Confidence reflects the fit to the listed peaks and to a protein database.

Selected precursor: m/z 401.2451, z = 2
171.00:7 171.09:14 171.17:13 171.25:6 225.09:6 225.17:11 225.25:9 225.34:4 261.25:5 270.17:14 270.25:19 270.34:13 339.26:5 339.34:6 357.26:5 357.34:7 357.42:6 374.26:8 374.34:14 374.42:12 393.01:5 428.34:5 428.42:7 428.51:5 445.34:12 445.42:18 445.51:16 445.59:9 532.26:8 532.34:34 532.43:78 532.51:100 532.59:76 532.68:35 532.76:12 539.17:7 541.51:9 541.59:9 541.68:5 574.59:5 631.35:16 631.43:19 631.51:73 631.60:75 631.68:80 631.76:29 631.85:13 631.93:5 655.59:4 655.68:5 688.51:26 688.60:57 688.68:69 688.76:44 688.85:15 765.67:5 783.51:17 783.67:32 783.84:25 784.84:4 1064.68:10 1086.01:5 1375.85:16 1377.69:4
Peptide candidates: {"LGVSAINK": 0.90}
PTMs: none; Calculated mass: 800.4756 Da; Mass error: +0.1 ppm; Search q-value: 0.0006; Source protein: Transketolase (tkt, A0AAE2EHI4); Protein positions: 15-22
Peak assignments: 261.25 is y2 +NK, 374.34 is y3 +I, 445.42 is y4 +A, 532.51 is y5 +S, 631.68 is y6 +V, 688.68 is y7 +G, 171.09 is b2 +LG, 270.25 is b3 +V, 541.59 is b6 +SAI, 655.68 is b7 +N, 339.34 is b4-H2O

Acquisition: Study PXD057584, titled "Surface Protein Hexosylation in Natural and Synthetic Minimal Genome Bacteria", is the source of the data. The study covers Mycoplasmoides genitalium G37 and Mycoplasma mycoides subsp. capri str. GM12. Stationary-phase cells grown in SP4 with maltose, PBS-washed, osmotically lysed, membranes pelleted at 36,000 x g; Rapigest, reduction/alkylation, trypsin/Lys-C digest, C18 cleanup; nanoLC C18 on Orbitrap Velos Pro, top-18 CID DDA. Experimental condition: strain: JCVI-Syn3A; material: membrane-enriched cell fraction; genotype: synthetic minimal genome; medium: SP4 medium with 3 mg/mL maltose; time: stationary phase; extract: trypsin/Lys-C digest, C18 cleanup. Protein digestion was performed with trypsin. What were the spectra measured on? LTQ Orbitrap Velos Pro. The fragment scans are low resolution (about ±0.5 m/z).